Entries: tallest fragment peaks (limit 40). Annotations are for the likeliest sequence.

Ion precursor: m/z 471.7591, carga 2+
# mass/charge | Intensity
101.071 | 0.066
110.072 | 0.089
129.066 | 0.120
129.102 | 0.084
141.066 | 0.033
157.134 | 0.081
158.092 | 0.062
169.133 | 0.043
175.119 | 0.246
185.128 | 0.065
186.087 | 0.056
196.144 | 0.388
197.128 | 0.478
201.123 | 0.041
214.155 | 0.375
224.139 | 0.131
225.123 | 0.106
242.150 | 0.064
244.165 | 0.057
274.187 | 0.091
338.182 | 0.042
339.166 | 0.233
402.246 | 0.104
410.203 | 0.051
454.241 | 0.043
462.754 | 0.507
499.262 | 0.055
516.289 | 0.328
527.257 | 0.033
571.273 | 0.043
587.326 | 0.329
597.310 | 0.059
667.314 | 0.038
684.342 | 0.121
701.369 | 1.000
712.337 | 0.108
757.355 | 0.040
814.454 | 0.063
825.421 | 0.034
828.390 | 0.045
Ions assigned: 175.12: y_1, 274.19: y_2, 402.25: y_3, 516.29: y_4, 587.33: y_5, 701.37: y_6, 814.45: y_7, 242.15: b_2, 158.09: y_1-NH3, 499.26: y_4-NH3, 684.34: y_6-NH3, 224.14: b_2-H2O, 225.12: b_2-NH3, 338.18: b_3-H2O, 339.17: b_3-NH3, 410.20: b_4-NH3, 101.07: a_1, 214.16: a_2, 462.75: parent-H2O^2, 186.09: int NA
What it could be:
1. QINANQVR (high)
Mods: none
Monoisotopic mass: 941.5043 Da
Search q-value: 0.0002
From protein: Tol-Pal system protein TolB (tolB, Q5ZV69)
Species: Legionella pneumophila
Measured neutral mass: 941.504 Da
Peptide ends: one end was not made by the enzyme

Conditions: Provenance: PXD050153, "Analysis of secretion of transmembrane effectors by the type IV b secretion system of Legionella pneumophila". Origin (species): Legionella pneumophila. Peptides were generated by digestion with trypsin. Peptides were fragmented with HCD and the spectra were recorded on Q Exactive.